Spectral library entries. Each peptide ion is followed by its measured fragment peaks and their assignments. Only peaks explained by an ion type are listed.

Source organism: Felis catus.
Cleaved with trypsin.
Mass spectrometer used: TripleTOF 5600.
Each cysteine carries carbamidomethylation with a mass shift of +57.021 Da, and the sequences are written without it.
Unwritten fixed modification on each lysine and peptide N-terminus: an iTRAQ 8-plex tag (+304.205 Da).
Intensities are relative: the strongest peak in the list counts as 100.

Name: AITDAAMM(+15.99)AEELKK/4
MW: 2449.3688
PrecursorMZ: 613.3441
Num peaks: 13
104.05 7 imm(M)
348.25 7 a1
376.24 100 b1
451.31 64 y1
461.34 7 a2
489.34 11 b2
705.40 71 b4
776.46 24 b5
847.49 31 b6
883.62 7 y2
978.52 13 b7
1125.73 8 y4
1325.81 12 y6
ID confidence: 95%

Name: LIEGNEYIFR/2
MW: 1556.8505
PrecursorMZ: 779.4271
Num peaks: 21
136.08 4 imm(Y)
175.12 12 y1
301.12 3 int(EGN)
305.16 5 y2-NH3
305.21 10 tag ion
322.19 4 y2
418.29 34 b1
435.28 3 y3
531.37 9 b2
598.33 8 y4
660.42 6 b3
831.48 3 b5
841.42 3 y6
898.45 20 y7
960.53 4 b6
1009.46 4 y8-H2O
1027.50 18 y8
1123.58 8 b7
1140.56 42 y9
1236.67 6 b8
1557.85 100 p
ID confidence: 99%

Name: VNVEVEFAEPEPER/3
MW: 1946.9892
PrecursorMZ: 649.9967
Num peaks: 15
158.09 25 y1-NH3
175.12 70 y1
287.14 17 y2-NH3
384.19 41 y3-NH3
401.21 62 y3
518.33 68 b2
617.38 40 b3
627.31 91 y5
746.43 100 b4
756.37 22 y6
827.40 33 y7
845.51 27 b5
974.45 28 y8
974.54 25 b6
1103.49 24 y9
ID confidence: 99%